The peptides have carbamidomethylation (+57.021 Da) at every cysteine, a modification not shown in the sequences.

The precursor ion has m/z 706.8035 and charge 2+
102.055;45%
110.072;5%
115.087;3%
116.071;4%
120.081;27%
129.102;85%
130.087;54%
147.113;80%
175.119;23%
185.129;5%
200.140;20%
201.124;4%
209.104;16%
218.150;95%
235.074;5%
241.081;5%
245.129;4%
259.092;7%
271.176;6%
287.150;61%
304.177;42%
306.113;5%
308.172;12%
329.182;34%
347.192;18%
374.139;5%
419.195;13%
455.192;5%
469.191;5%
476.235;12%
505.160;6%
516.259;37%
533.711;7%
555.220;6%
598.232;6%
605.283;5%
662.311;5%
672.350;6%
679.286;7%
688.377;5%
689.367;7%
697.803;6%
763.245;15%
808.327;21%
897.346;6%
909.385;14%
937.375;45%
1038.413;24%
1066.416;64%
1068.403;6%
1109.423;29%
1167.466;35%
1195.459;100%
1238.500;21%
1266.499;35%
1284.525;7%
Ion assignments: imm(E) = 102.055, imm(F) = 120.081, y1-H2O = 129.102, y1-NH3 = 130.087, y1 = 147.113, y2-H2O = 200.140, y2-NH3 = 201.124, y2 = 218.150, EE-H2O internal = 241.081, EE internal = 259.092, b2-NH3 = 287.150, b2 = 304.177, y3-H2O = 329.182, y3 = 347.192, b7++ = 469.191, y4 = 476.235, PDM[Dioxidation]E internal = 505.160, b4 = 516.259, b8++ = 533.711, y9++ = 555.220, b9++ = 598.232, y5 = 605.283, b5 = 679.286, precursor-H2O++ = 697.803, PDM[Dioxidation]EEE internal = 763.245, b6 = 808.327, y7 = 897.346, b7 = 937.375, b8 = 1066.416, y9 = 1109.423, a9 = 1167.466, b9 = 1195.459, a10 = 1238.500, b10 = 1266.499
Putative IDs: {"FRPDM[Dioxidation]EEEEAK": "very likely"}
PTMs: dioxidation on M5
Explained intensity: 85%
Bonds covered: 8 of 10
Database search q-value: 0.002
Source protein: Proteasome subunit beta type-7 (PSMB7, Q99436)
Location: 185-195
Residues the ladder does not order: F1-R2, P3-D4

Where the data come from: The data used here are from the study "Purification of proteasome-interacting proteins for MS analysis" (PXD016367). Material from Homo sapiens was analysed. Experimental condition: strain: HCT116; material: cells; genotype: PSMD6-EGFP-3xFLAG knock-in (homozygous); treatment: formaldehyde cross-linking 0.2%; extract: anti-FLAG pull-down, FLAG peptide elution. The protease here was trypsin. Setup: Q Exactive, HCD.